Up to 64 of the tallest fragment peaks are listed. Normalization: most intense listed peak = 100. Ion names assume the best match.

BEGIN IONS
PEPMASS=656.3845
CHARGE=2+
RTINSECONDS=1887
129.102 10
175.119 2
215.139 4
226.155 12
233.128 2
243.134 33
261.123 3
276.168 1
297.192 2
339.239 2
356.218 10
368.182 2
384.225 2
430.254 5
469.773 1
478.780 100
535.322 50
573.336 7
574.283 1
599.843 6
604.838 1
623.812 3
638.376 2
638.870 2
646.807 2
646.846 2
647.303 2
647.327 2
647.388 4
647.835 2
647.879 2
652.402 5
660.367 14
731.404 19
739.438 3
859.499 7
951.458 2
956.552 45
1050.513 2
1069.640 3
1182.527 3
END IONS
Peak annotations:
175.119: y1+
276.168: y2+
573.336: y5+
660.367: y6+
731.404: y7+
859.499: y8+
430.254: y8++
956.552: y9+
478.780: y9++
1069.640: y10+
535.322: y10++
599.843: y11++
243.134: b2+
356.218: b3+
652.402: b6+
739.438: b7+
469.773: y9-H2O++
215.139: a2+
226.155: internal-PK
297.192: internal-PKA
339.239: internal-LPK
384.225: internal-PKAS
Best match: LELPKASPSLTR
How sure: very strong, 99%
Alternative assignments: n/a
Modifications: none
Theoretical neutral mass: 1310.7558 Da
Precursor mass error: -1.0 ppm
Explained intensity: 88%
Neutral mass: 1310.754 Da
Residues the ladder does not order: P8-L10

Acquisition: Conditions of this sample: run type: standard. The data were collected using HCD fragmentation. Sample: chemically synthesised peptides.